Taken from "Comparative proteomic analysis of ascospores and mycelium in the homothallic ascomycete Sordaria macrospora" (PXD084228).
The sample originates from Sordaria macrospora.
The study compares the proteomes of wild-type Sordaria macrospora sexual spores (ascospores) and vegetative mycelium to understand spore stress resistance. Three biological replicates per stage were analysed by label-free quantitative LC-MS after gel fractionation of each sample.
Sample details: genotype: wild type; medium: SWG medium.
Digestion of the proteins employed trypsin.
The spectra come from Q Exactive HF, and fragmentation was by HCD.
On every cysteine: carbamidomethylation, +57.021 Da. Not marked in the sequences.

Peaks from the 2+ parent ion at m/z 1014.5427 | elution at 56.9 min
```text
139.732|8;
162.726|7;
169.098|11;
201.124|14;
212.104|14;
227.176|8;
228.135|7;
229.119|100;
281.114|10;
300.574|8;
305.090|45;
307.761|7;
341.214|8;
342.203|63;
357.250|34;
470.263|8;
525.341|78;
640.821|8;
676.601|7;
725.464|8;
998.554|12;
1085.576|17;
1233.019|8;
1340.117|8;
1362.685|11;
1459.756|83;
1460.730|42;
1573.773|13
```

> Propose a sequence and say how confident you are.
VELLNPNYSGTDSIPAPIK
Probability: 0.99

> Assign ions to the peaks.
| m/z | ion |
|---|---|
| 229.119 | b2 |
| 1459.756 | y14 |
| 525.341 | y5 |
| 342.203 | b3 |
| 357.250 | y3 |
| 1085.576 | y11 |
| 201.124 | a2 |
| 212.104 | int(NP) |
| 1573.773 | y15 |
| 998.554 | y10 |
| 1362.685 | y13 |
| 169.098 | int(PA) |
| 470.263 | int(ELLN) |
| 725.464 | y7 |
| 227.176 | int(LL) |
| 228.135 | int(LN) |

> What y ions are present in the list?
y3, y5, y7, y10, y11, y13, y14 and y15.